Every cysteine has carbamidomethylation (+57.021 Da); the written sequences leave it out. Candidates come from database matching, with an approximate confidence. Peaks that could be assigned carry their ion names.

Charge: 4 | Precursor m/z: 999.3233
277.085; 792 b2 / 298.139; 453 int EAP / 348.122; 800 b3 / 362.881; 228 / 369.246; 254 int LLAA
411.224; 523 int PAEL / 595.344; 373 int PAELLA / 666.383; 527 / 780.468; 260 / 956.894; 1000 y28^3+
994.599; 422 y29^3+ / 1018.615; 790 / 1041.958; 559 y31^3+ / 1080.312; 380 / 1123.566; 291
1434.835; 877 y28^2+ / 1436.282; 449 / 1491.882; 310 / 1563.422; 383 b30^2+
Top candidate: M(+15.99)EAPAELLAALPALATALALLLAWLLVRRGAAASPEPAR (confidence 0.60)
Precursor neutral mass: 3993.264 Da

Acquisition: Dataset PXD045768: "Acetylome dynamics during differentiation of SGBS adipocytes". Organism of origin: Homo sapiens. Conditions of this sample: strain: SGBS; material: differentiating adipocytes (cells); treatment: adipogenic differentiation; extract: acetyl-lysine immunoaffinity enriched peptides. The digestion used trypsin. The measurements were made on Q Exactive HF.